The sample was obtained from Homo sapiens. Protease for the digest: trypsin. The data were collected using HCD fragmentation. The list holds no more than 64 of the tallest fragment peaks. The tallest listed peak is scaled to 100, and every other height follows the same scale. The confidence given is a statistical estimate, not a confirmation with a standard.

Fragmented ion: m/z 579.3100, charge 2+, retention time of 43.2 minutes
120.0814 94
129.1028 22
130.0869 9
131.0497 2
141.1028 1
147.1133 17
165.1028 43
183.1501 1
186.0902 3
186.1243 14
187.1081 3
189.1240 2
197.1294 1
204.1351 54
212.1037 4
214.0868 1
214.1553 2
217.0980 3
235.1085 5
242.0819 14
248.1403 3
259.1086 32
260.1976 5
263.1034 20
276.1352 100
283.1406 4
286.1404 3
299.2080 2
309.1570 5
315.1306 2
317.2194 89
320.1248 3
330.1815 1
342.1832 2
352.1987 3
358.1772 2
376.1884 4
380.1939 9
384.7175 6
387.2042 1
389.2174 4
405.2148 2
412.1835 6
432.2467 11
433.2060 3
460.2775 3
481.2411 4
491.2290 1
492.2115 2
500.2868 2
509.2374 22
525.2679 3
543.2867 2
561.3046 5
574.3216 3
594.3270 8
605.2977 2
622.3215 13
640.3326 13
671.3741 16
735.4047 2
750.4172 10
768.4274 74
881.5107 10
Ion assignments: 147.1133 y1 +K | 260.1976 y2 +L | 460.2775 y4 +AE | 574.3216 y5 +N | 671.3741 y6 +P | 768.4274 y7 +P | 384.7175 y7 2+ | 881.5107 y8 +I | 276.1352 b2 +FQ | 389.2174 b3 +I | 129.1028 y1-H2O | 130.0869 y1-NH3 | 750.4172 y7-H2O | 259.1086 b2-NH3 | 248.1403 a2 | 212.1037 internal PN | 283.1406 internal PNA | 309.1570 internal PPN | 315.1306 internal NAE | 380.1939 internal PPNA | 412.1835 internal PNAE | 509.2374 internal PPNAE | 525.2679 internal PNAEL | 622.3215 internal PPNAEL | 120.0814 imm(F)
Likeliest peptide: FQIPPNAELK as its M+1 isotope
Chance of being right: 90%
Mods: none
Explained intensity: 58%
Backbone bonds with an ion: 7 of 9
Taxon: Homo sapiens
Neutral mass: 1156.605 Da (M+1 peak)